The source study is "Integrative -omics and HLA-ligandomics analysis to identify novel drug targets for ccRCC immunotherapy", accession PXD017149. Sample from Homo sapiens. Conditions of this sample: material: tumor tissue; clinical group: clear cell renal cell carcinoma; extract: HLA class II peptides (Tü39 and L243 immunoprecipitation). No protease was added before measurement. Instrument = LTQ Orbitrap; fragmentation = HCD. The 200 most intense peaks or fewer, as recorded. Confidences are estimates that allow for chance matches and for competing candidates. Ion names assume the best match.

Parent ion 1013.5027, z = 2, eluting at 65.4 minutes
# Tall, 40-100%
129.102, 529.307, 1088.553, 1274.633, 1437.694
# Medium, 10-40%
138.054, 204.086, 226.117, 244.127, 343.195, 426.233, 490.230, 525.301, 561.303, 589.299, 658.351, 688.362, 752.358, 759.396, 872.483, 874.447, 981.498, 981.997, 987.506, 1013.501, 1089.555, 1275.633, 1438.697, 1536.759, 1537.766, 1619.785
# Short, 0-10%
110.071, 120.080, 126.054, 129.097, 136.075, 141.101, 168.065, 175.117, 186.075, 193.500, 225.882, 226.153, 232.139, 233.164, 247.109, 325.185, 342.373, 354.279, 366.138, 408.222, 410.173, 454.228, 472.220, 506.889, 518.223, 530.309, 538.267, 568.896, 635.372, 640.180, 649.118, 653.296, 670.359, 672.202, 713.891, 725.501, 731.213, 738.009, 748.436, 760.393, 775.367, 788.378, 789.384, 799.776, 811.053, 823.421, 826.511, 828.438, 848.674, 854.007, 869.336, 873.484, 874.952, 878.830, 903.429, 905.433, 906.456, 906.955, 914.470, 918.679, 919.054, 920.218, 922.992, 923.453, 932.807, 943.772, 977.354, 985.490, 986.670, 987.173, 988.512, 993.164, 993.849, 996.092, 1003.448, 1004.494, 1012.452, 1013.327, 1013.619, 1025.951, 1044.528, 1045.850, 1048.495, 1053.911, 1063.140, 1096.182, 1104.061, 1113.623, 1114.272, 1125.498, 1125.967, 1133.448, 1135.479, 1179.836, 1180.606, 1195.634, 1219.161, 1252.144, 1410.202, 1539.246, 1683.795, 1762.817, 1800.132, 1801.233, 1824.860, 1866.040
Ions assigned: 136.075 immonium Y, 175.117 y1, 232.139 y2, 244.127 internal DK, 247.109 internal M(ox)V, 325.185 b3-H2O, 343.195 b3, 410.173 internal M(ox)VY, 426.233 b4-CH4SO, 472.220 b4-H2O, 490.230 b4, 525.301 b5-CH4SO, 529.307 y5, 530.309 y5 M+1, 538.267 internal KM(ox)VY, 561.303 a5, 589.299 b5, 658.351 y6, 688.362 b6-CH4SO, 752.358 b6, 759.396 y7, 760.393 y7 M+1, 872.483 y8, 873.484 y8 M+1, 874.447 y15-CH4SO²⁺, 874.952 y15-CH4SO²⁺ M+1, 906.456 y15²⁺, 906.955 y15²⁺ M+1, 981.498 p-CH4SO²⁺, 981.997 p-CH4SO²⁺ M+1, 987.506 y9, 988.512 y9 M+1, 1004.494 p-H2O²⁺, 1013.501 p²⁺, 1088.553 y10, 1089.555 y10 M+1, 1274.633 y11, 1275.633 y11 M+1, 1437.694 y12, 1438.697 y12 M+1, 1536.759 y13, 1537.766 y13 M+1, 1683.795 y14
Best candidate: VDKM(ox)VYWTDITEPSIGR (near certain, 99%)
PTMs: oxidation on M4 | Monoisotopic mass: 2024.9877 Da | Precursor mass error: +1.5 ppm | Matched intensity: 59% | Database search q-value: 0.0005 | Precursor neutral mass: 2024.991 Da